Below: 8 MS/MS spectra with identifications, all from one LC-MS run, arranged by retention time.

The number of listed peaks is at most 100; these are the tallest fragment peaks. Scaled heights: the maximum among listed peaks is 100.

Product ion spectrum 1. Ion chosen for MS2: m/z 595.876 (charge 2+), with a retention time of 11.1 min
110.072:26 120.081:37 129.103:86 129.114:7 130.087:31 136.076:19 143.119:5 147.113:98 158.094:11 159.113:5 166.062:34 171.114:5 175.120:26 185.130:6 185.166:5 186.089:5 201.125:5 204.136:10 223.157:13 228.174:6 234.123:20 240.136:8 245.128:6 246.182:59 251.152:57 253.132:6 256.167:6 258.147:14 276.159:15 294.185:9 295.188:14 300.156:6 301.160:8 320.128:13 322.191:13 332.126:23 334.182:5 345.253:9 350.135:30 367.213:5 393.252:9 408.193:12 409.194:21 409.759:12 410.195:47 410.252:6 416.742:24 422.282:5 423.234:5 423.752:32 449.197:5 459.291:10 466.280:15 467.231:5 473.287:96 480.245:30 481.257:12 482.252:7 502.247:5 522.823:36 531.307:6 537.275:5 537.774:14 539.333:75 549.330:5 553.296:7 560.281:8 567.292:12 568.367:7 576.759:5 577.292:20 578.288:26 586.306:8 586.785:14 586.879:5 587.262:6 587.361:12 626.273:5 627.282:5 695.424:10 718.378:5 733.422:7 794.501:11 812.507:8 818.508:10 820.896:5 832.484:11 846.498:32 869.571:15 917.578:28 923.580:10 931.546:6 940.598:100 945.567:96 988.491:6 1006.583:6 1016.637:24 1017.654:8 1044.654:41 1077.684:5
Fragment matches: 147.11 (y1), 246.18 (y2), 345.25 (y3), 869.57 (y8), 940.60 (y9), 539.33 (y10²⁺), 251.15 (b2), 322.19 (b3), 549.33 (b5), 733.42 (b7), 367.21 (b7²⁺), 846.50 (b8), 423.75 (b8²⁺), 945.57 (b9), 473.29 (b9²⁺), 522.82 (b10²⁺), 129.10 (y1-H2O), 130.09 (y1-NH3), 228.17 (y2-H2O), 923.58 (y9-NH3), 223.16 (a2), 818.51 (a8), 917.58 (a9), 586.88 (precursor-H2O²⁺), 587.36 (precursor-NH3²⁺), 201.13 (int. SI), 110.07 (Imm-H), 129.11 (Imm-R)
Putative IDs:
1. IHAARPSIVVK, probability 0.99
Modified residues: none
Formula: C54H95N17O13
Theoretical neutral mass: 1189.7295 Da
Explained intensity: 53%
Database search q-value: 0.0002
Source protein: Aminodeoxyfutalosine synthase (mqnE, Q727U8)

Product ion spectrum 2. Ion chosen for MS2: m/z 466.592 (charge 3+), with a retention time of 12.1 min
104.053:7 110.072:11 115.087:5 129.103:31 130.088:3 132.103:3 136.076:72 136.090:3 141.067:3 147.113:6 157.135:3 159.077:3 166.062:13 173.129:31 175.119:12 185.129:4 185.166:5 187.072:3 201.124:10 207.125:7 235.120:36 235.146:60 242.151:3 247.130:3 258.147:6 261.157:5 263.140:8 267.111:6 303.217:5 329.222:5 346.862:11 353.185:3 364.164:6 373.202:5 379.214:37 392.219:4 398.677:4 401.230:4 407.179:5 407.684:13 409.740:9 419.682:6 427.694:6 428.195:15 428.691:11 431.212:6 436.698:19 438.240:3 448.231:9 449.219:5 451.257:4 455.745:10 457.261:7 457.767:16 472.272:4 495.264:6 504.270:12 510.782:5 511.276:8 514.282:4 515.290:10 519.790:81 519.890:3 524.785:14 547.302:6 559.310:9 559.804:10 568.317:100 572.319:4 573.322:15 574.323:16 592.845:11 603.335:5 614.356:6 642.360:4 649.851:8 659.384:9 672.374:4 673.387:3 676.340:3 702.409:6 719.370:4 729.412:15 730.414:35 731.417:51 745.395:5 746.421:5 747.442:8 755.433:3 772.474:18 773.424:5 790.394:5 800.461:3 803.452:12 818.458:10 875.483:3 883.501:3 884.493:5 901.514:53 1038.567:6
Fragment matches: 147.11 (y1), 261.16 (y2), 659.38 (y5), 772.47 (y6), 901.51 (y7), 451.26 (y7²⁺), 1038.57 (y8), 519.79 (y8²⁺), 346.86 (y8³⁺), 568.32 (y9²⁺), 379.21 (y9³⁺), 649.85 (y10²⁺), 263.14 (b2), 129.10 (y1-H2O), 130.09 (y1-NH3), 642.36 (y5-NH3), 883.50 (y7-H2O), 884.49 (y7-NH3), 510.78 (y8-H2O²⁺), 511.28 (y8-NH3²⁺), 559.31 (y9-H2O²⁺), 559.80 (y9-NH3²⁺), 235.15 (a2), 207.13 (int. PH-CO), 235.12 (int. PH), 267.11 (int. HE), 364.16 (int. PHE), 110.07 (Imm-H), 136.08 (Imm-Y)
Putative IDs:
1. VYPHEILRENK, probability 0.99
Modified residues: none
Formula: C63H100N18O18
Theoretical neutral mass: 1396.7463 Da
Explained intensity: 52%
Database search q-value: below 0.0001
Source protein: Large ribosomal subunit protein uL16 (rpl10e, Q6LXR0)

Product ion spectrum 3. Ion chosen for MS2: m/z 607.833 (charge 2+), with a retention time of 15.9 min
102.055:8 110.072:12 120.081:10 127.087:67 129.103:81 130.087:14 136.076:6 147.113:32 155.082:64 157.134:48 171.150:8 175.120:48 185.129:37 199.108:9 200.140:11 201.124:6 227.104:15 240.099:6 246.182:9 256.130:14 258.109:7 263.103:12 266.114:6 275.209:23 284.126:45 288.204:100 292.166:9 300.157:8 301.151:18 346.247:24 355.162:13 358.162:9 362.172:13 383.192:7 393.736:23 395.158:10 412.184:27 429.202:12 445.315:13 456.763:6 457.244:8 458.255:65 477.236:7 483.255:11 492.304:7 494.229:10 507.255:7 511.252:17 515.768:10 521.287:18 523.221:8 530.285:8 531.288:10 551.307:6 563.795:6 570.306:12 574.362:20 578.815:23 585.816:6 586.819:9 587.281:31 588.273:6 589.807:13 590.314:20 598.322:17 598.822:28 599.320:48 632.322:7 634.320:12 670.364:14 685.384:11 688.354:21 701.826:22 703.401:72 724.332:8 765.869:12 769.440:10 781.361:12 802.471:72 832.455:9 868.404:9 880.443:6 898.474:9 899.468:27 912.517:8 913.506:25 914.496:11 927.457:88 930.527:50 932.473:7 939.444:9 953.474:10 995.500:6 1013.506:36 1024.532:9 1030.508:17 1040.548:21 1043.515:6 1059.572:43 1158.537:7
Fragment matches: 175.12 (y1), 288.20 (y2), 531.29 (y4), 393.74 (y6²⁺), 458.26 (y7²⁺), 515.77 (y8²⁺), 185.13 (b2), 300.16 (b3), 429.20 (b4), 927.46 (b8), 1040.55 (b9), 670.36 (y5-NH3), 769.44 (y6-NH3), 898.47 (y7-NH3), 1013.51 (y8-NH3), 507.26 (y8-NH3²⁺), 563.80 (y9-NH3²⁺), 157.13 (a2), 899.47 (a8), 598.82 (precursor-H2O²⁺), 599.32 (precursor-NH3²⁺), 358.16 (int. LDE), 102.06 (Imm-E)
Putative IDs:
1. ALDEVRNEIR, probability 0.99
Modified residues: none
Formula: C50H87N17O18
Theoretical neutral mass: 1213.6415 Da
Explained intensity: 33%
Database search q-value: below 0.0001
Source protein: Periplasmic chaperone PpiD (DVU_1065, Q72D64)

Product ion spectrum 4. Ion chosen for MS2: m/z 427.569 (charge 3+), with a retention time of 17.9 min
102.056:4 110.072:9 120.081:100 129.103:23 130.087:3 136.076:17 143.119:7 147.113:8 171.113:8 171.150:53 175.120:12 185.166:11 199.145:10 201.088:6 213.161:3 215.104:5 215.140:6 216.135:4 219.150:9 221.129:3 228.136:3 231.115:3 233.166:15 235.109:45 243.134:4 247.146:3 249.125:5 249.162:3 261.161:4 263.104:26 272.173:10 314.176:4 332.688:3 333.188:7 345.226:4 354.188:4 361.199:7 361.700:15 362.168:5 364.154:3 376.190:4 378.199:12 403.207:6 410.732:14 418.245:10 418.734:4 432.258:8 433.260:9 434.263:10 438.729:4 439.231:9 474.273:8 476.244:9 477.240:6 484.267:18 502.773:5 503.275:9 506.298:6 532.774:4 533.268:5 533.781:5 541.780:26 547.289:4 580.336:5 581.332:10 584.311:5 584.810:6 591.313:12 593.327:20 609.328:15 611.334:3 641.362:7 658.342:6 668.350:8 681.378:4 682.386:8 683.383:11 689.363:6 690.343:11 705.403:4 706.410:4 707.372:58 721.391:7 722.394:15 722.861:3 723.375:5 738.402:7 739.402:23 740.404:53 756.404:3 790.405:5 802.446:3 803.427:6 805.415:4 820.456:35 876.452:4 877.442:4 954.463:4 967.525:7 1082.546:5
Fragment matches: 147.11 (y1), 378.20 (y4), 506.30 (y5), 593.33 (y6), 707.37 (y7), 354.19 (y7²⁺), 820.46 (y8), 410.73 (y8²⁺), 967.53 (y9), 484.27 (y9²⁺), 1082.55 (y10), 541.78 (y10²⁺), 591.31 (y11²⁺), 199.15 (b2), 314.18 (b3), 129.10 (y1-H2O), 130.09 (y1-NH3), 216.14 (y2-H2O), 689.36 (y7-H2O), 690.34 (y7-NH3), 802.45 (y8-H2O), 803.43 (y8-NH3), 532.77 (y10-H2O²⁺), 533.27 (y10-NH3²⁺), 171.15 (a2), 215.10 (int. VD), 228.14 (int. LN), 235.11 (int. DF-CO), 263.10 (int. DF), 376.19 (int. DFL), 120.08 (Imm-F)
Putative IDs:
1. VVDFLNSKSGSK, probability 0.99
Modified residues: none
Formula: C56H93N15O19
Theoretical neutral mass: 1279.6772 Da
Explained intensity: 51%
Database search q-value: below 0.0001
Source protein: Protein DsvD (dsvD, Q46582)
Likely co-fragmented peptide: FLEFYKAHGHEAVR (4+, m/z 426.72): 175.12 (y1), 261.16 (b2), 345.23 (y3), 668.35 (y6), 805.42 (y7), 876.45 (y8)

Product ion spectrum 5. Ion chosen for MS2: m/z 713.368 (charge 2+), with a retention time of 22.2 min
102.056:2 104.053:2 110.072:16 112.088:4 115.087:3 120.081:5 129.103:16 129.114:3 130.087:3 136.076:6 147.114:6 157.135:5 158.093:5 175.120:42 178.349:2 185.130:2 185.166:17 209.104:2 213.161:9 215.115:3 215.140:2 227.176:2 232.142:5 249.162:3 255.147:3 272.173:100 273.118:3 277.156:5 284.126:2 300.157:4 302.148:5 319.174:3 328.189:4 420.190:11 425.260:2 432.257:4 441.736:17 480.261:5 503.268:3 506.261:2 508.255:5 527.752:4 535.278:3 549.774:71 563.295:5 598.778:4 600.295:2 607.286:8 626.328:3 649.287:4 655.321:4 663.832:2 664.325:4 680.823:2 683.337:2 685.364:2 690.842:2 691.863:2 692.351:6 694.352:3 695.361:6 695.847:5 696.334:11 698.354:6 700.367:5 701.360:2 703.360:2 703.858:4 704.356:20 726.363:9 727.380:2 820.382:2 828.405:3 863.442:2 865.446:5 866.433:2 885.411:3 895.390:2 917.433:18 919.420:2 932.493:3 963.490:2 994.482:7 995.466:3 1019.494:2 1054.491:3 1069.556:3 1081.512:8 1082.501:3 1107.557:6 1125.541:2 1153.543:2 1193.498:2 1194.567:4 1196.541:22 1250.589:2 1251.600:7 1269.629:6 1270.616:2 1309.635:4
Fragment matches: 175.12 (y1), 232.14 (y2), 319.17 (y3), 432.26 (y4), 563.30 (y5), 726.36 (y6), 441.74 (y7²⁺), 506.26 (y8²⁺), 549.77 (y9²⁺), 607.29 (y10²⁺), 663.83 (y11²⁺), 213.16 (b2), 328.19 (b3), 700.37 (b6), 863.44 (b7), 994.48 (b8), 1107.56 (b9), 1194.57 (b10), 1251.60 (b11), 158.09 (y1-NH3), 215.12 (y2-NH3), 302.15 (y3-NH3), 865.45 (y7-NH3), 1081.51 (y9-NH3), 1196.54 (y10-NH3), 598.78 (y10-NH3²⁺), 1309.64 (y11-NH3), 655.32 (y11-NH3²⁺), 683.34 (b6-NH3), 185.17 (a2), 704.36 (precursor-H2O²⁺), 102.06 (Imm-E), 104.05 (Imm-M), 112.09 (Imm-R-NH3), 129.11 (Imm-R), 136.08 (Imm-Y)
Putative IDs:
1. VLDSERYMLSGR, probability 0.99
Modified residues: none
Formula: C60H100N18O20S
Theoretical neutral mass: 1424.7082 Da
Explained intensity: 48%
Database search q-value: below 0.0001
Source protein: CBS domain containing protein (Dvul_1330, A0A0H3A9Z9)

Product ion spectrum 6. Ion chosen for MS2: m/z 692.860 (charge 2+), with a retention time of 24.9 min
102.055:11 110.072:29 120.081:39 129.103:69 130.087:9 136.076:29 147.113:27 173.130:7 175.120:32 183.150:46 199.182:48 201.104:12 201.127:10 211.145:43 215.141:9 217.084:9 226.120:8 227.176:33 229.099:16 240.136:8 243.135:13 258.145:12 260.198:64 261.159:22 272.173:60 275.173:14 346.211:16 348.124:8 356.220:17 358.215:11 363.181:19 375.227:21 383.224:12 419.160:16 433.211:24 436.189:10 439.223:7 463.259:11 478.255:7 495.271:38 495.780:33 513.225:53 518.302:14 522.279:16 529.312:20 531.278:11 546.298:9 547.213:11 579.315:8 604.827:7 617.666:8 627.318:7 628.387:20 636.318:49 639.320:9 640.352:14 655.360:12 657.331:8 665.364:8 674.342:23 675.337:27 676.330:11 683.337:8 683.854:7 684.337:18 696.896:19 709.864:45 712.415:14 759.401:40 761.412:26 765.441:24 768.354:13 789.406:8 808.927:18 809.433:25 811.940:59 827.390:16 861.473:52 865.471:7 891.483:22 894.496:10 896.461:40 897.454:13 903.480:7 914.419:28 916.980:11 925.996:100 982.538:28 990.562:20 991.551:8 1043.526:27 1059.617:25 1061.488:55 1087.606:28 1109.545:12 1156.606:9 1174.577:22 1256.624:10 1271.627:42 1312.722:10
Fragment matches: 147.11 (y1), 439.22 (y3), 865.47 (y7), 1256.62 (y10), 1109.55 (b9), 129.10 (y1-H2O), 130.09 (y1-NH3), 258.15 (y2-H2O), 683.85 (precursor-H2O²⁺), 684.34 (precursor-NH3²⁺), 102.06 (Imm-E), 120.08 (Imm-F), 136.08 (Imm-Y)
Putative IDs:
1. KFDEALEIYEK, probability 0.90
Modified residues: none
Formula: C64H97N13O21
Theoretical neutral mass: 1383.6922 Da
Explained intensity: 12%
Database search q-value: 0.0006
Source protein: TPR repeat:ATP/GTP-binding site motif A (P-loop) (MMP0885, Q6LYV2)

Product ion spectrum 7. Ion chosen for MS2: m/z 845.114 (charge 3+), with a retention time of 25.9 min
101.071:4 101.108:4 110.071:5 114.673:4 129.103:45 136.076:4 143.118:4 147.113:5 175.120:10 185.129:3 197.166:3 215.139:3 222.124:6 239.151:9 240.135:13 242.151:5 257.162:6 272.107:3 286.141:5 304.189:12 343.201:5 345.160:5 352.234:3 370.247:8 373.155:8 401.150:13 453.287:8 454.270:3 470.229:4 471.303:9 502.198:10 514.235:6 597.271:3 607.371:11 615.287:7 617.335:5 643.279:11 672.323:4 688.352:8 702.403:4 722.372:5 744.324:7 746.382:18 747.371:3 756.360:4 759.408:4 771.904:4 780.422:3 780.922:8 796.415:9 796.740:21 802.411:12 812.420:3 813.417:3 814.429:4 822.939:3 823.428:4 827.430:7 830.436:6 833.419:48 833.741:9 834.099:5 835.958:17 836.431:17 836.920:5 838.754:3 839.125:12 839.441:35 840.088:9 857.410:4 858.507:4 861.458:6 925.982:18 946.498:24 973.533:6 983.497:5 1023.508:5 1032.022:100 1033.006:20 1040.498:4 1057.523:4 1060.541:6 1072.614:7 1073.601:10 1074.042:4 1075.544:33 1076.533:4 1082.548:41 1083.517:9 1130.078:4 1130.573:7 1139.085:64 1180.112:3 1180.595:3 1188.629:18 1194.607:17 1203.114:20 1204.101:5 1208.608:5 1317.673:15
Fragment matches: 175.12 (y1), 607.37 (y4), 304.19 (y4²⁺), 861.46 (y13²⁺), 925.98 (y14²⁺), 983.50 (y15²⁺), 1032.02 (y16²⁺), 1082.55 (y17²⁺), 1139.09 (y18²⁺), 1203.11 (y19²⁺), 802.41 (y19³⁺), 257.16 (b2), 370.25 (b3), 812.42 (b7), 1180.11 (b19²⁺), 1023.51 (y16-NH3²⁺), 1074.04 (y17-NH3²⁺), 1130.08 (y18-H2O²⁺), 1130.57 (y18-NH3²⁺), 1194.61 (y19-NH3²⁺), 239.15 (b2-H2O), 240.14 (b2-NH3), 352.23 (b3-H2O), 453.29 (b4-H2O), 454.27 (b4-NH3), 1180.60 (b10-NH3), 101.11 (a1), 839.44 (precursor-NH3³⁺), 215.14 (int. LT), 242.15 (int. QL), 343.20 (int. QLT), 470.23 (int. PDEK), 101.07 (Imm-Q), 136.08 (Imm-Y)
Putative IDs:
1. KQLTPDEKQEMLEQIDLYRR, probability 0.90
Modified residues: none
Formula: C109H181N31O36S
Theoretical neutral mass: 2532.3006 Da
Explained intensity: 43%
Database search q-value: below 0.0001
Source protein: DUF1722 domain-containing protein (DVU_2976, Q726Y0)

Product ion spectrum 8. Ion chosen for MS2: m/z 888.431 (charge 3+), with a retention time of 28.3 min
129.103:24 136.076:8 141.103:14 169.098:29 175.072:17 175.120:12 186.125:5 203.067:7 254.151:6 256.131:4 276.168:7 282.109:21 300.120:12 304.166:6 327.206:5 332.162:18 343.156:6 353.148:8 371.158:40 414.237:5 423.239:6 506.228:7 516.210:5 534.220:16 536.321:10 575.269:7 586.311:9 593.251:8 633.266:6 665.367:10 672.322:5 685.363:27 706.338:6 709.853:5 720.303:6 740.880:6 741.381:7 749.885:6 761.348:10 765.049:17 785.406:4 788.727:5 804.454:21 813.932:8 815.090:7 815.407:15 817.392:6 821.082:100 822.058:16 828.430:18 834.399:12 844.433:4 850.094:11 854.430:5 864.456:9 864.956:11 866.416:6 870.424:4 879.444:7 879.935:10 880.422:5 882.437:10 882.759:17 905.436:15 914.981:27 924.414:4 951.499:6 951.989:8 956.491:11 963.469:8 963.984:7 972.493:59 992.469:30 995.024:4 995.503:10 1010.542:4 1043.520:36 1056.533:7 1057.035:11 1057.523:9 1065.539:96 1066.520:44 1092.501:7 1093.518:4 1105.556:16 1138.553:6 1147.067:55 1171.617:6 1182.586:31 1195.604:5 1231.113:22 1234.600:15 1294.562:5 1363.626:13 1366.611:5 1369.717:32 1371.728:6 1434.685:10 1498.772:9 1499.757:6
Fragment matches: 175.12 (y1), 276.17 (y2), 423.24 (y3), 536.32 (y4), 665.37 (y5), 828.43 (y6), 956.49 (y7), 1043.52 (y8), 1171.62 (y9), 586.31 (y9²⁺), 1369.72 (y11), 685.36 (y11²⁺), 1498.77 (y12), 749.89 (y12²⁺), 813.93 (y13²⁺), 864.46 (y14²⁺), 914.98 (y15²⁺), 972.49 (y16²⁺), 1065.54 (y17²⁺), 1147.07 (y18²⁺), 1182.59 (y19²⁺), 788.73 (y19³⁺), 1231.11 (y20²⁺), 821.08 (y20³⁺), 203.07 (b2), 300.12 (b3), 371.16 (b4), 534.22 (b5), 720.30 (b6), 1294.56 (b11), 740.88 (y12-H2O²⁺), 963.98 (y16-NH3²⁺), 1056.53 (y17-H2O²⁺), 1138.55 (y18-NH3²⁺), 282.11 (b3-H2O), 353.15 (b4-H2O), 516.21 (b5-H2O), 175.07 (a2), 506.23 (a5), 882.76 (precursor-NH3³⁺), 141.10 (int. PA-CO), 169.10 (int. PA), 256.13 (int. SPA), 327.21 (int. PTK), 332.16 (int. PAY), 414.24 (int. PTKS), 633.27 (int. PAYWD), 136.08 (Imm-Y), 741.38 (y12-H2O²⁺ iso1), 864.96 (y14²⁺ iso1), 1057.04 (y17-H2O²⁺ iso1)
Putative IDs:
1. DSPAYWDTTKEPTKSQYELFTR, probability 0.99
Modified residues: none
Formula: C120H175N29O40
Theoretical neutral mass: 2662.2551 Da
Explained intensity: 66%
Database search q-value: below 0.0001
Source protein: NeuB family protein (DVU_0349, Q72F65)

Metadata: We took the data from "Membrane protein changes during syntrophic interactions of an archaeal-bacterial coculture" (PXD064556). Species listed for the study: Nitratidesulfovibrio vulgaris str. Hildenborough and Methanococcus maripaludis S2. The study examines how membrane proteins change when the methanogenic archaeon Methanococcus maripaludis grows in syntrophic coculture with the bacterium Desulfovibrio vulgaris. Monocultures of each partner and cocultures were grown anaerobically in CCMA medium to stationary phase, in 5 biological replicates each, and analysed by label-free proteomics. Experimental condition: material: whole cells; medium: CCMA medium, anaerobic, 37 °C; time: stationary phase. The digesting enzyme was trypsin. Acquired on Orbitrap Exploris 480 with HCD.